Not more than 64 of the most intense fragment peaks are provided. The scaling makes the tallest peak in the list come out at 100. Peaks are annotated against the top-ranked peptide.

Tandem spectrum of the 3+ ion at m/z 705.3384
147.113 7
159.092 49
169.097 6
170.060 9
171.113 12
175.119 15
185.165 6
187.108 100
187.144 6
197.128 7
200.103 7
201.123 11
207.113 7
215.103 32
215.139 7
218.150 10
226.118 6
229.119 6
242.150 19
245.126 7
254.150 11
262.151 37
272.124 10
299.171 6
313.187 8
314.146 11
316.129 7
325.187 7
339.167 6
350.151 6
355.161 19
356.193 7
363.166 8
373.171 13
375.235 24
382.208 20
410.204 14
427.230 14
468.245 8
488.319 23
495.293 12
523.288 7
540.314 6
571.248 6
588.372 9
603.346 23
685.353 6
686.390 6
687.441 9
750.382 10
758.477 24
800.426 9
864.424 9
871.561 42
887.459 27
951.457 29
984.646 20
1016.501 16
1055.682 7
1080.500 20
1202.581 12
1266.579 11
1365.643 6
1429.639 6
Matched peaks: 187.108 = a2, 159.092 = imm(W), 262.151 = y2, 215.103 = b2, 951.457 = y8, 887.459 = y8-CH4SO, 375.235 = y3, 603.346 = y5, 488.319 = y4, 1080.500 = y9, 355.161 = b4-H2O, 242.150 = int. IQ, 1016.501 = y9-CH4SO, 175.119 = y1, 373.171 = b4, 1202.581 = y10-CH4SO, 1266.579 = y10, 201.123 = int. IS, 750.382 = y6, 272.124 = b3, 864.424 = y7, 800.426 = y7-CH4SO, 468.245 = b5-H2O, 363.166 = int. QAY, 313.187 = int. IQA, 200.103 = int. QA, 316.129 = int. WE, 245.126 = y2-NH3, 197.128 = int. TI-H2O, 215.139 = int. TI, 685.353 = b7, 350.151 = int. YW, 229.119 = int. DL, 1429.639 = y11, 187.144 = int. TI-CO, 1365.643 = y11-CH4SO
Peptide matches: {"DVGTIQAYWESNM[Oxidation]DLISR": "confident, 99%"}
Mods: oxidation on M13; Molecular formula: C91H140N24O32S; Calculated mass: 2112.9786 Da; Bonds covered: 14 of 17; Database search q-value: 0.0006; Organism: Acetivibrio thermocellus; Measured neutral mass: 2112.993 Da

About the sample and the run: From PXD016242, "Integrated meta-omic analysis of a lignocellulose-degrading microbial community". Conditions of this sample: organism: SEM1b microbial consortium (Ruminiclostridium thermocellum, Coprothermobacter proteolyticus, Methanothermobacter thermautotrophicus and others); material: cells from culture; medium: spruce cellulose medium; time: 23 h. The protease here was trypsin. The measurements used Q Exactive as the mass spectrometer and HCD for fragmentation.